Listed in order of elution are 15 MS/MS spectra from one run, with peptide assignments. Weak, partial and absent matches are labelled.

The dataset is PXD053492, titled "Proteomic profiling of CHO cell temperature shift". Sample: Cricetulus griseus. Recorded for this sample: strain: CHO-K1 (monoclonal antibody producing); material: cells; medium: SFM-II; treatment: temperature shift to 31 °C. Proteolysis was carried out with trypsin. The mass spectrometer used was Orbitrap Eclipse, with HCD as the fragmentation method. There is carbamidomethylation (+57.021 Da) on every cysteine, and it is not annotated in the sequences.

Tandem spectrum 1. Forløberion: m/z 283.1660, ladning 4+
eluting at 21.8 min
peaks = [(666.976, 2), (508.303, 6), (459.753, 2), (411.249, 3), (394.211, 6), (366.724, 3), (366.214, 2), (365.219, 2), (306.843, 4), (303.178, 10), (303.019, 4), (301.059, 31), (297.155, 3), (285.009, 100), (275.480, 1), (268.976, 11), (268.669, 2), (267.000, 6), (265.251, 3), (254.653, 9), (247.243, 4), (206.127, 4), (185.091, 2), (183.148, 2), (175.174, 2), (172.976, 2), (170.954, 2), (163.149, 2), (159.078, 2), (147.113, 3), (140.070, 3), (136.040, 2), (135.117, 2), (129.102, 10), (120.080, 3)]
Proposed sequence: EGKPLPPHVR
Confidence in the match: probable, 90%
Modified residues: none; Molecular formula: C51H84N16O13; Calculated mass: 1128.6404 Da; Mass error: -4.8 ppm; Cleavages seen: 3 of 9; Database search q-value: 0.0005; Order not shown by the fragments: E1-L5, H8-R10
What each peak is: 159.078 -> a2; 206.127 -> y3^2; 254.653 -> y4^2; 297.155 -> b3-H2O; 303.178 -> y5^2; 394.211 -> b4-H2O; 411.249 -> y3; 508.303 -> y4

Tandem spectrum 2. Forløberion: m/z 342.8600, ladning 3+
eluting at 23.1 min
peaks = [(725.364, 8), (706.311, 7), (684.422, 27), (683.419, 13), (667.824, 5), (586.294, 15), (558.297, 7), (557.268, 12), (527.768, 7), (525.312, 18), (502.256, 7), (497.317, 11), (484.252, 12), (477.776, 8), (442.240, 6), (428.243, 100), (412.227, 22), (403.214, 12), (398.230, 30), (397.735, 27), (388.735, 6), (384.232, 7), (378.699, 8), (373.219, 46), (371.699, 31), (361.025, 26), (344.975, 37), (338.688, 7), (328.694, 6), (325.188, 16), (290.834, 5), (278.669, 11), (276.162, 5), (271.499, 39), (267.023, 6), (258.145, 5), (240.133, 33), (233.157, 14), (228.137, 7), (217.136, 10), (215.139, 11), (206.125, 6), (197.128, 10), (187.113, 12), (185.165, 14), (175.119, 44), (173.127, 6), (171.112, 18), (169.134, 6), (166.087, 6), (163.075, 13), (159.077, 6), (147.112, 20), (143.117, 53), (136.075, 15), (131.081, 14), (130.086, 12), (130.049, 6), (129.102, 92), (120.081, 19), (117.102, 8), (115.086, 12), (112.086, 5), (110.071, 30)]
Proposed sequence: ARPSIEPTR
Confidence in the match: probable, 90%
Modified residues: none; Molecular formula: C43H75N15O14; Calculated mass: 1025.5618 Da; Mass error: -3.5 ppm; Cleavages seen: 5 of 8; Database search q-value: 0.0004; Protein's organism: Cricetulus griseus; Order not shown by the fragments: A1-S4
What each peak is: 112.086 -> immonium R-NH3; 175.119 -> y1; 187.113 -> y3^2; 276.162 -> y2; 373.219 -> y3; 384.232 -> a4; 412.227 -> b4; 484.252 -> y4-H2O; 497.317 -> a5; 502.256 -> y4; 525.312 -> b5

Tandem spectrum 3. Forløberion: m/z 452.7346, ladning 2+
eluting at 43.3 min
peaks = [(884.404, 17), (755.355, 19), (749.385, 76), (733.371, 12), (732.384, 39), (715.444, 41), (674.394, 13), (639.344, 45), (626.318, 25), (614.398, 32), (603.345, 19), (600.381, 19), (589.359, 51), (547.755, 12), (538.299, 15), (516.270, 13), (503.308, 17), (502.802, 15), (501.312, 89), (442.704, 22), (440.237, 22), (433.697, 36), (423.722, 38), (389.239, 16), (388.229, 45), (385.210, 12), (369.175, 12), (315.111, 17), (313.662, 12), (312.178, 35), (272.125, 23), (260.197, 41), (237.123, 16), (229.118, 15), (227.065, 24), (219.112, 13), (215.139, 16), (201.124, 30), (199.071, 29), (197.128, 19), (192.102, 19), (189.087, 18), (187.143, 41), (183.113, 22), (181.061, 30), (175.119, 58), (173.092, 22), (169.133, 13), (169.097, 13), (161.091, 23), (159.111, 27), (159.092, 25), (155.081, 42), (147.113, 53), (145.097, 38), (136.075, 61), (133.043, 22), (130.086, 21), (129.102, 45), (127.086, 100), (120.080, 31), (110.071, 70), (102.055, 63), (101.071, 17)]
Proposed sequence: GPCSLEIK with an M+1 precursor
Confidence in the match: probable, 85%
Modified residues: only the fixed ones; Molecular formula: C38H66N10O13S; Calculated mass: 902.4532 Da; Cleavages seen: 6 of 7; Order not shown by the fragments: S4-L5
What each peak is: 102.055 -> immonium E; 127.086 -> a2; 129.102 -> y1-H2O; 130.086 -> y1-NH3; 133.043 -> immonium C(cam); 147.113 -> y1; 155.081 -> b2; 260.197 -> y2; 315.111 -> b3; 389.239 -> y3; 423.722 -> y7^2; 589.359 -> y5; 749.385 -> y6
Probably mixed in: TSTILAAAR, charge 2, m/z 452.27; its peaks: 175.119 -> y1; 189.087 -> b2; 388.229 -> y4; 501.312 -> y5; 614.398 -> y6; 715.444 -> y7

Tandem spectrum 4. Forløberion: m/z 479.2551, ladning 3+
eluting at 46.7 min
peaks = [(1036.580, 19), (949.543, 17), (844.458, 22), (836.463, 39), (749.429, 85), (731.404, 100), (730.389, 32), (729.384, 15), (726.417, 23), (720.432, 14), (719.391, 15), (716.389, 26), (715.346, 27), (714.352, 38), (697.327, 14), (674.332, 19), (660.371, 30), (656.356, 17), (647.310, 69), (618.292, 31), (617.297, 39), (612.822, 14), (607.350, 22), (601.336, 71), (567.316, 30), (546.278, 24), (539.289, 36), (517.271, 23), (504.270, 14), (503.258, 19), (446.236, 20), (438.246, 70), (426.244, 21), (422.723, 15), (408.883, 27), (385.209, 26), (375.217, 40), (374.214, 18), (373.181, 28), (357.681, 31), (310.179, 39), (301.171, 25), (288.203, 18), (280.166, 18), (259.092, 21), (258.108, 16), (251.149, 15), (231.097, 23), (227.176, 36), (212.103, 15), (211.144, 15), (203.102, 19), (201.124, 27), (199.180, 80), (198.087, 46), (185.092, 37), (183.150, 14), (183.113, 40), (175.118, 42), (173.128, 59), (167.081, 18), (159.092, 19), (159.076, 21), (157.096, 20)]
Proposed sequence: GSASPSLSPLTPGHK
Confidence in the match: secure, 99%
Modified residues: none; Molecular formula: C62H102N18O21; Calculated mass: 1434.7467 Da; Mass error: -2.2 ppm; Cleavages seen: 7 of 14; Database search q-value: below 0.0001; Order not shown by the fragments: G1-S4, P9-L10, P12-K15
What each peak is: 198.087 -> b3-H2O; 375.217 -> y7^2; 438.246 -> y4; 539.289 -> y5; 567.316 -> y11^2; 749.429 -> y7; 836.463 -> y8; 949.543 -> y9; 1036.580 -> y10
Probably mixed in: KIHIDLPNEQAR, charge 3, m/z 478.60; its peaks: 175.118 -> y1; 374.214 -> y3; 503.258 -> y4; 607.350 -> b5; 617.297 -> y5; 714.352 -> y6

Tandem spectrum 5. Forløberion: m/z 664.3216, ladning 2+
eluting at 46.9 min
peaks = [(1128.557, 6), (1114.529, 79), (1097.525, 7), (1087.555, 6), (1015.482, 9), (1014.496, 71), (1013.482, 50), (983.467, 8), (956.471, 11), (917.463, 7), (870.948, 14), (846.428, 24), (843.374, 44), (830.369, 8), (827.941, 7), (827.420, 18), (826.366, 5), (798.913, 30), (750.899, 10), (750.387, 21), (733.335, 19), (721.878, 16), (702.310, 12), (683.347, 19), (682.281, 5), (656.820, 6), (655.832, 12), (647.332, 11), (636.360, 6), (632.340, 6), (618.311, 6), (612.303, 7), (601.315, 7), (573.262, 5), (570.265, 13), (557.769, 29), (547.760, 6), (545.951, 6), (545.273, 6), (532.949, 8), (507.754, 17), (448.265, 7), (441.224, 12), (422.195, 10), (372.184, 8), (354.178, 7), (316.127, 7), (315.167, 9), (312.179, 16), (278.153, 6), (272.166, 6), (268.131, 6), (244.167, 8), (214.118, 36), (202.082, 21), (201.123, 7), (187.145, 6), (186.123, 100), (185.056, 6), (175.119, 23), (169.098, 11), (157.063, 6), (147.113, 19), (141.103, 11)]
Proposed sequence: NVTGLCLEEHR
Confidence in the match: secure, 99%
Modified residues: only the fixed ones; Molecular formula: C54H90N18O19S; Calculated mass: 1326.6350 Da; Mass error: -4.8 ppm; Cleavages seen: 9 of 10; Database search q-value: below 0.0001; Order not shown by the fragments: N1-V2
What each peak is: 175.119 -> y1; 186.123 -> a2; 201.123 -> int(VT); 214.118 -> b2; 312.179 -> y2; 315.167 -> b3; 354.178 -> b4-H2O; 372.184 -> b4; 422.195 -> y6^2; 441.224 -> y3; 557.769 -> y9^2; 570.265 -> y4; 683.347 -> y5; 826.366 -> y6-NH3; 843.374 -> y6; 956.471 -> y7; 1013.482 -> y8; 1097.525 -> y9-NH3; 1114.529 -> y9

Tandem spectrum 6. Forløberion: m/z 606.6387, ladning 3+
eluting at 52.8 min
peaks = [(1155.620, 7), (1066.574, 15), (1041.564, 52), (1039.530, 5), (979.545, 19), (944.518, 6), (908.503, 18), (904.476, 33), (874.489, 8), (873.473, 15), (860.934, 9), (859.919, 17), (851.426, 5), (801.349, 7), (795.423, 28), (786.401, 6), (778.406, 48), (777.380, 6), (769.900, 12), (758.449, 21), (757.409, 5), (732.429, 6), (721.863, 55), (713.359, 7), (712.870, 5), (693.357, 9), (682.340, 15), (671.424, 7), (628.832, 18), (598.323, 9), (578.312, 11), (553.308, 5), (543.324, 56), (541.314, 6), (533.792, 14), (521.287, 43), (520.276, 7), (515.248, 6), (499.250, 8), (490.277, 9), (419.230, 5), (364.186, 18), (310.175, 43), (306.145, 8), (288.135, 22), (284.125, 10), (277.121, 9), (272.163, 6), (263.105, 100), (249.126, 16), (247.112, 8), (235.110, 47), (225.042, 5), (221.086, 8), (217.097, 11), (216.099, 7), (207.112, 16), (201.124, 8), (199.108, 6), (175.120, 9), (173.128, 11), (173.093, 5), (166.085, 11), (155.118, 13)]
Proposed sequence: MMLGETNPADSKPGTIR
Confidence in the match: probable, 90%
Modified residues: none; Molecular formula: C75H128N22O26S2; Calculated mass: 1816.8812 Da; Mass error: +7.2 ppm; Cleavages seen: 12 of 16; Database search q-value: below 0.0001; Protein's organism: Cricetulus griseus; Order not shown by the fragments: P13-I16
What each peak is: 175.120 -> y1; 272.163 -> y5^2; 284.125 -> int(PAD); 499.250 -> int(PADSK); 521.287 -> y10^2; 543.324 -> y5; 578.312 -> y11^2; 628.832 -> y12^2; 671.424 -> y6; 693.357 -> y13^2; 712.870 -> y14-H2O^2; 713.359 -> y14-NH3^2; 721.863 -> y14^2; 758.449 -> y7; 769.900 -> y15-NH3^2; 778.406 -> y15^2; 873.473 -> y8; 944.518 -> y9; 1041.564 -> y10; 1155.620 -> y11

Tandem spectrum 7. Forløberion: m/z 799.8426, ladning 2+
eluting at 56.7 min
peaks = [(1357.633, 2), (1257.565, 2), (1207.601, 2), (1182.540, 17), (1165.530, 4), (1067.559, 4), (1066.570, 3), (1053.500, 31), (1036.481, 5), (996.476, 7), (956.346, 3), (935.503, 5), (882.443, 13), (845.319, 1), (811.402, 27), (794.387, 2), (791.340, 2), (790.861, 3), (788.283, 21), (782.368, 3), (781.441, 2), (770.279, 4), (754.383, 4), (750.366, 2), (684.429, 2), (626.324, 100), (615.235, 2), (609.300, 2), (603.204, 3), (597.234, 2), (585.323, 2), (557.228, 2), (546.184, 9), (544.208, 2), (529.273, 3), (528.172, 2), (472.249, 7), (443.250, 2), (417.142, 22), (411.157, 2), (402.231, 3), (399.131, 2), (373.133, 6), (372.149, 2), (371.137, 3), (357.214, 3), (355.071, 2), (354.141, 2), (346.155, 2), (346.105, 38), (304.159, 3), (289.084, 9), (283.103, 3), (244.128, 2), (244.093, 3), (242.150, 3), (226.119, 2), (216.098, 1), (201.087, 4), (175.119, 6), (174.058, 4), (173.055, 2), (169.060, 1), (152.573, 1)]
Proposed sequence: [Acetyl]-MDGAEGNAGQPGPAER
Confidence in the match: secure, 99%
Modified residues: acetylation on the N-terminus; Molecular formula: C63H99N21O26S; Calculated mass: 1597.6791 Da; Mass error: -5.3 ppm; Cleavages seen: 14 of 15; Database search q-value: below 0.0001; Order not shown by the fragments: P13-A14
What each peak is: 173.055 -> int(DG); 174.058 -> b1; 175.119 -> y1; 201.087 -> int(AE); 226.119 -> int(QP); 244.093 -> int(DGA); 289.084 -> b2; 304.159 -> y2; 346.105 -> b3; 372.149 -> int(AEGN); 373.133 -> int(DGAE); 399.131 -> b4-H2O; 417.142 -> b4; 472.249 -> y4; 528.172 -> b5-H2O; 529.273 -> y5; 546.184 -> b5; 603.204 -> b6; 609.300 -> y6-NH3; 626.324 -> y6; 754.383 -> y7; 770.279 -> b8-H2O; 788.283 -> b8; 811.402 -> y8; 882.443 -> y9; 956.346 -> b10-NH3; 996.476 -> y10; 1036.481 -> y11-NH3; 1053.500 -> y11; 1165.530 -> y12-NH3; 1182.540 -> y12

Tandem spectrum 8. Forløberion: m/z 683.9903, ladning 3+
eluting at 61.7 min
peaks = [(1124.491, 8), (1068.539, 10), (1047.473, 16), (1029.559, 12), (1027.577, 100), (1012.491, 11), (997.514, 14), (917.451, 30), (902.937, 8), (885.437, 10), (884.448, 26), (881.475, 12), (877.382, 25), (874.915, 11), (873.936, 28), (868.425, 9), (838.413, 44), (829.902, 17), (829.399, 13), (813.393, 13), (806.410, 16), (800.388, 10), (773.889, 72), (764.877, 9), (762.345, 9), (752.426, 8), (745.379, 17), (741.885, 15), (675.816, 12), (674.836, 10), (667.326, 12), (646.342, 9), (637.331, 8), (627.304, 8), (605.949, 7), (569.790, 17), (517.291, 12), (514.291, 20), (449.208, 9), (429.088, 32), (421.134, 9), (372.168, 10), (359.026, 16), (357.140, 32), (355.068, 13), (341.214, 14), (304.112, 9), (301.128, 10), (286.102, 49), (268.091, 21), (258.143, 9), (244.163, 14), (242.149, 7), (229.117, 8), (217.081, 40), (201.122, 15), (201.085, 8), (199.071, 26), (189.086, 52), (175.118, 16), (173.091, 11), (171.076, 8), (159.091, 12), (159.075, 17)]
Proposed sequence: DTSAEGSEM[Oxidation]VPGKVELQEK
Confidence in the match: probable, 90%
Modified residues: oxidation on M9; Molecular formula: C84H140N22O35S; Calculated mass: 2048.9572 Da; Mass error: -4.0 ppm; Cleavages seen: 8 of 18; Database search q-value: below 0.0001; Protein's organism: Cricetulus griseus; Order not shown by the fragments: D1-T2, S7-V10, P11-V14, L16-K19
What each peak is: 159.075 -> int(SA); 173.091 -> int(AE-CO); 189.086 -> a2; 199.071 -> b2-H2O; 201.085 -> int(AE); 201.122 -> int(VE-CO); 217.081 -> b2; 229.117 -> int(VE); 242.149 -> int(LQ); 258.143 -> y2-H2O; 286.102 -> b3-H2O; 304.112 -> b3; 357.140 -> b4-H2O; 421.134 -> int(GSEM[Oxidation]); 514.291 -> y9^2; 517.291 -> y4; 646.342 -> y5; 745.379 -> y13^2; 764.877 -> y14-H2O^2; 773.889 -> y14^2; 806.410 -> y15-CH4SO^2; 829.399 -> y15-H2O^2; 829.902 -> y15-NH3^2; 838.413 -> y15^2; 873.936 -> y16^2; 917.451 -> y17^2; 1027.577 -> y9

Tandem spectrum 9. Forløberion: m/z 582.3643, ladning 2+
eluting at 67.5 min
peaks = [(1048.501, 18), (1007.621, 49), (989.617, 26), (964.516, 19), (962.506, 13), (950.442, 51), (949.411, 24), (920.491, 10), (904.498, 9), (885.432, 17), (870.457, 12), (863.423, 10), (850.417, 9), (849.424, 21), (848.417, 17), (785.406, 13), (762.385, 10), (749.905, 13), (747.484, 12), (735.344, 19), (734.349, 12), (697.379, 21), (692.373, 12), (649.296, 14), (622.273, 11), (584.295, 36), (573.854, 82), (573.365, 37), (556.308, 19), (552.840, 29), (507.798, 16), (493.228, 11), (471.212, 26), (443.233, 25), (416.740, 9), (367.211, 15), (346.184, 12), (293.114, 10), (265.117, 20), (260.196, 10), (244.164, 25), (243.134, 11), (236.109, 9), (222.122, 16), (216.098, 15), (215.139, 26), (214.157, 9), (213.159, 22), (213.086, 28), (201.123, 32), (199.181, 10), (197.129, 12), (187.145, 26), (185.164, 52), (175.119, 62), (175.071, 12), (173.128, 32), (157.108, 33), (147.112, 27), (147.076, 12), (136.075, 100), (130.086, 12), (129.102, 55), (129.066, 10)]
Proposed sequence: RPAVLPLLER
Confidence in the match: probable, 90%
Modified residues: none; Molecular formula: C53H94N16O13; Calculated mass: 1162.7186 Da; Mass error: -3.9 ppm; Cleavages seen: 3 of 9; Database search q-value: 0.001; Protein's organism: Cricetulus griseus; Order not shown by the fragments: P2-L7, L8-E9
What each peak is: 157.108 -> y1-H2O; 175.119 -> y1; 573.365 -> precursor-H2O^2; 573.854 -> precursor-NH3^2; 747.484 -> b7; 989.617 -> b9; 1007.621 -> y9

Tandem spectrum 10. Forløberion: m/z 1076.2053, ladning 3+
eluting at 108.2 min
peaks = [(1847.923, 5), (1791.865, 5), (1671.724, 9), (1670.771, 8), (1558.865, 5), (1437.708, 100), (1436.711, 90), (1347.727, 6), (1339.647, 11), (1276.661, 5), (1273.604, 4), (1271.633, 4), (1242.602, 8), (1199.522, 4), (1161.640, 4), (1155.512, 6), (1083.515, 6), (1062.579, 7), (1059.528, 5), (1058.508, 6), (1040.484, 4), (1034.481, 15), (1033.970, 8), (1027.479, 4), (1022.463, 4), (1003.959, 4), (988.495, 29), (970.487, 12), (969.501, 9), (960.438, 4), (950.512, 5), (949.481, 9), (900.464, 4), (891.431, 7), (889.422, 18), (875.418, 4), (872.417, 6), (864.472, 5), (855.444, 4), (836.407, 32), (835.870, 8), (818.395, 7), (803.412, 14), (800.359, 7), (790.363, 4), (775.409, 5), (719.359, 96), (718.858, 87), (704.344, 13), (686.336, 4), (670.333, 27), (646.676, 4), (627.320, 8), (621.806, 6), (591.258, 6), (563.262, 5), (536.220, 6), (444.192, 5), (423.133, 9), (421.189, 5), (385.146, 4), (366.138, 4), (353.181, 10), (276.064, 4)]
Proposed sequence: VLSGSSSEAAVPSVCFLVPPPNQEAQEAVTR
Confidence in the match: uncertain, 60%
What each peak is: 421.189 -> int(CFL); 444.192 -> int(PSVC); 591.258 -> int(PSVCF); 621.806 -> y11^2; 670.333 -> y12^2; 686.336 -> y6-NH3; 704.344 -> int(PSVCFL); 718.858 -> y13^2; 719.359 -> y13^2+i; 818.395 -> b9; 889.422 -> b10; 970.487 -> b11-H2O; 988.495 -> b11; 1242.602 -> y11; 1271.633 -> b14; 1339.647 -> y12; 1436.711 -> y13; 1437.708 -> y13+i

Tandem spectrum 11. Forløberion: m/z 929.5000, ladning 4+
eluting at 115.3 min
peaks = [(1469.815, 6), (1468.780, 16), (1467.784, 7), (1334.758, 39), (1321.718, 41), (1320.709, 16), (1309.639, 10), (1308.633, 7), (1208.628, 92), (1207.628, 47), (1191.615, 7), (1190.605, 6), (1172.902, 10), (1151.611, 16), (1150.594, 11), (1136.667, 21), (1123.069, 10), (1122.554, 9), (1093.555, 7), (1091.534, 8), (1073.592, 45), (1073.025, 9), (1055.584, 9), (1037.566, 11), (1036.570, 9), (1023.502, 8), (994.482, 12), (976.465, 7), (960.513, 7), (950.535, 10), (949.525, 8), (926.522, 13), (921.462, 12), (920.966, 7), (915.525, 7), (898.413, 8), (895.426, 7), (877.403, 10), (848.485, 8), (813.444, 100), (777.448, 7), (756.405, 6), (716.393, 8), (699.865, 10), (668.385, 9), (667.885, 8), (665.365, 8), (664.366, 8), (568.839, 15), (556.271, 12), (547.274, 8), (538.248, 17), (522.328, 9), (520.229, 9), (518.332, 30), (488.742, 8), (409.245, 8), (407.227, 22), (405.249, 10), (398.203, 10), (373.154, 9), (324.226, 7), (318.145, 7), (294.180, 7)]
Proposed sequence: ASPATQPPPLLPPSATGPDATVVGSAPTPLLPPSATAAAK
Confidence in the match: uncertain, 60%
What each peak is: 324.226 -> int(PLL); 398.203 -> int(PATQ); 405.249 -> int(PPPL); 407.227 -> y9^2; 409.245 -> int(PTPL); 518.332 -> int(PPPLL); 522.328 -> int(PTPLL); 556.271 -> b6; 568.839 -> y12^2; 667.885 -> y14^2; 668.385 -> y14^2+i; 716.393 -> y8; 813.444 -> y9; 926.522 -> y10; 960.513 -> b10; 1055.584 -> b11-H2O; 1073.592 -> b11; 1136.667 -> y12; 1321.718 -> y29^2; 1334.758 -> y14
Probably mixed in: MASTFIGNSTAIQELFK, charge 2, m/z 929.47; its peaks: 294.180 -> y2; 664.366 -> y5; 777.448 -> y6; 848.485 -> y7; 1036.570 -> y9; 1207.628 -> y11; 1320.709 -> y12; 1467.784 -> y13

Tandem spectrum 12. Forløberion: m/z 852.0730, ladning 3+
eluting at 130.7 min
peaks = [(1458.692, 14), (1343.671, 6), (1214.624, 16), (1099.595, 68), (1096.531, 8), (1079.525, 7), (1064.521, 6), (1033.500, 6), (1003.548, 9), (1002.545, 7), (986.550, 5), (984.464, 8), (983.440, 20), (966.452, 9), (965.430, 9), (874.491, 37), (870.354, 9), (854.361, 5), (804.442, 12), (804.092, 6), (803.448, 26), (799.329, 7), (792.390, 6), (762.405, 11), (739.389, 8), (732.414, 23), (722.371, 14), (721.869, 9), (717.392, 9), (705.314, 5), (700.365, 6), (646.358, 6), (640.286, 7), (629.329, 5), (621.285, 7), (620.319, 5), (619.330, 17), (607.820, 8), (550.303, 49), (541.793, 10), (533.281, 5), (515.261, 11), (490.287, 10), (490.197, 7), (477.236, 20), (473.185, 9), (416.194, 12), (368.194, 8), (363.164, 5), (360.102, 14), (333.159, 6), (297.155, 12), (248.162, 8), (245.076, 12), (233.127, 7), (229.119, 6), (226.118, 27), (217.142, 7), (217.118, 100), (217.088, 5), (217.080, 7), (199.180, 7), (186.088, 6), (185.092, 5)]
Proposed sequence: FSQSFSDALIDEDPQAALEELTK
Confidence in the match: secure, 99%
Modified residues: none; Molecular formula: C112H172N26O42; Calculated mass: 2553.2122 Da; Mass error: -5.9 ppm; Cleavages seen: 15 of 22; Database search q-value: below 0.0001; Protein's organism: Cricetulus griseus; Order not shown by the fragments: F1-Q3, S4-D7, E20-L21, T22-K23
What each peak is: 217.080 -> int(DE-CO); 226.118 -> int(PQ); 229.119 -> int(ID); 245.076 -> int(DE); 248.162 -> y2; 297.155 -> int(PQA); 360.102 -> int(DED); 363.164 -> b3; 368.194 -> int(PQAA); 473.185 -> int(IDED); 490.287 -> y4; 541.793 -> y10-NH3^2; 550.303 -> y10^2; 607.820 -> y11^2; 619.330 -> y5; 732.414 -> y6; 799.329 -> b7; 803.448 -> y7; 870.354 -> b8; 874.491 -> y8; 965.430 -> b9-H2O; 983.440 -> b9; 1002.545 -> y9; 1003.548 -> y9+i; 1096.531 -> b10; 1099.595 -> y10; 1214.624 -> y11; 1343.671 -> y12; 1458.692 -> y13

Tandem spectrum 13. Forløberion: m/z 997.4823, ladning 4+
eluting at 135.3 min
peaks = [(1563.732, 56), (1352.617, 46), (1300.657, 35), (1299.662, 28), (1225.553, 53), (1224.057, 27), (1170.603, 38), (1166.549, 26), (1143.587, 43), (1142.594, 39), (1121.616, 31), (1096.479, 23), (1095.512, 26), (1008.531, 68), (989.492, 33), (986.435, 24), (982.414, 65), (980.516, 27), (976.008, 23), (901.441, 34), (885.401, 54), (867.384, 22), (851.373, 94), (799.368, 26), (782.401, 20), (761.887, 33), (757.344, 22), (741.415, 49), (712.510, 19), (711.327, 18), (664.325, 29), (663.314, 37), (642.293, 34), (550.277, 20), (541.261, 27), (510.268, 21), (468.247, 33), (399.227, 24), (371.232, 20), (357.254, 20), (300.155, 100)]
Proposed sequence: AIDVPGQVQVYELQPSNLESEQPLQEIMGMGAMAADK
Confidence in the match: probable, 90%
Modified residues: none; Molecular formula: C171H276N44O59S3; Calculated mass: 3985.9111 Da; Mass error: -2.8 ppm; Cleavages seen: 10 of 36; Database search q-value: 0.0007; Order not shown by the fragments: A1-D3, P5-Y11, L13-Q14, P15-L24, Q25-E26, G29-M30, G31-K37
What each peak is: 300.155 -> b3; 371.232 -> a4; 399.227 -> b4; 468.247 -> int(ELQP); 510.268 -> int(PGQVQ); 541.261 -> int(PSNLE); 663.314 -> y7; 664.325 -> b7-NH3; 851.373 -> y9; 982.414 -> y10; 1095.512 -> y11; 1166.549 -> y22-H2O^2; 1170.603 -> b11; 1224.057 -> y23^2; 1299.662 -> b12; 1300.657 -> b12+i; 1352.617 -> y13

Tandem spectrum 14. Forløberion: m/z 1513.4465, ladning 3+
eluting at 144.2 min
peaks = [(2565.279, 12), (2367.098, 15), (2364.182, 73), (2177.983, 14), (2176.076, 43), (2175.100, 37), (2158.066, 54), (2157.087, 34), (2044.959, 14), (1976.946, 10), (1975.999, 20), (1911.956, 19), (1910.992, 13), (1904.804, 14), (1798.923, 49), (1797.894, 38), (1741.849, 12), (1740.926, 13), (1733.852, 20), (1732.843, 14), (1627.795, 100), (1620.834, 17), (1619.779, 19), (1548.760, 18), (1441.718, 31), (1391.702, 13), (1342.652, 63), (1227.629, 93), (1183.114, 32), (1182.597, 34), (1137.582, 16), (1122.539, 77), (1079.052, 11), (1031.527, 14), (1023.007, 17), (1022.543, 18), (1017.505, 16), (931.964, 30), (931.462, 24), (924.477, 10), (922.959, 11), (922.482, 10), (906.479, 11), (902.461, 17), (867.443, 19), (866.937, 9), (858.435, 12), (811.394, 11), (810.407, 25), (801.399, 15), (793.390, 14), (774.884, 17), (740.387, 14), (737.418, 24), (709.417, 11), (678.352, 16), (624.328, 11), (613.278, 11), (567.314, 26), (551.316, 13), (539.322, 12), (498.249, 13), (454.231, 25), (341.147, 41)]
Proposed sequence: VVHQDVDLTDPSLEALEISIPQDILGIWVDPIDSTYQYIK
Confidence in the match: probable, 90%
Modified residues: none; Molecular formula: C207H321N47O67; Calculated mass: 4537.3156 Da; Mass error: +0.5 ppm; Cleavages seen: 19 of 39; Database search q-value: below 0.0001; Order not shown by the fragments: V1-V6, T9-D10, P11-E14, I18-S19, P21-I24, G26-I27, P31-I32, S34-Y36, Q37-K40
What each peak is: 341.147 -> int(PQD); 454.231 -> int(IPQD); 551.316 -> y4; 567.314 -> int(PQDIL); 678.352 -> b6; 774.884 -> b14^2; 793.390 -> b7; 801.399 -> b15-H2O^2; 810.407 -> b15^2; 858.435 -> b16-NH3^2; 866.937 -> b16^2; 867.443 -> b16^2+i; 902.461 -> y7; 906.479 -> b8; 922.959 -> b17-NH3^2; 931.462 -> b17^2; 931.964 -> b17^2+i; 1017.505 -> y8; 1023.007 -> b19-NH3^2; 1031.527 -> b19^2; 1079.052 -> b20-H2O^2; 1122.539 -> b10; 1182.597 -> y20^2; 1227.629 -> y10; 1342.652 -> y11; 1441.718 -> y12; 1548.760 -> b14; 1619.779 -> b15; 1627.795 -> y13; 1732.843 -> b16; 1733.852 -> b16+i; 1797.894 -> y15; 1910.992 -> y16; 2157.087 -> b20-H2O; 2158.066 -> b20-NH3; 2175.100 -> b20; 2364.182 -> y20

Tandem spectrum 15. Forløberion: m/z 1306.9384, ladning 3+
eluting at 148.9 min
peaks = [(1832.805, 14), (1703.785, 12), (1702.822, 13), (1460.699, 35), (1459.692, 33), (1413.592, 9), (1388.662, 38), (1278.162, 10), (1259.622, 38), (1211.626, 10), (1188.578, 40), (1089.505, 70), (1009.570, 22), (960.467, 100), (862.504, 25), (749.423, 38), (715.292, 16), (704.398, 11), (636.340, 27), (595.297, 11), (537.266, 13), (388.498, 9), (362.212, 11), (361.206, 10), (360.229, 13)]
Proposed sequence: LVFFELIFDSFQDEEEVEGWAEAVEPEEMLDVK
Confidence in the match: probable, 90%
Modified residues: none; Molecular formula: C180H260N36O60S; Calculated mass: 3917.8121 Da; Mass error: -4.8 ppm; Cleavages seen: 14 of 32; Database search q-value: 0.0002; Order not shown by the fragments: L1-F3, F4-E5, D9-S10, F11-E18, G19-W20, P26-L30, D31-K33
What each peak is: 360.229 -> b3; 361.206 -> y3; 537.266 -> int(FFEL); 636.340 -> b5; 715.292 -> int(PEEMLD); 749.423 -> b6; 862.504 -> b7; 960.467 -> y8; 1009.570 -> b8; 1089.505 -> y9; 1188.578 -> y10; 1211.626 -> b10; 1259.622 -> y11; 1388.662 -> y12; 1459.692 -> y13; 1460.699 -> y13+i; 1702.822 -> y15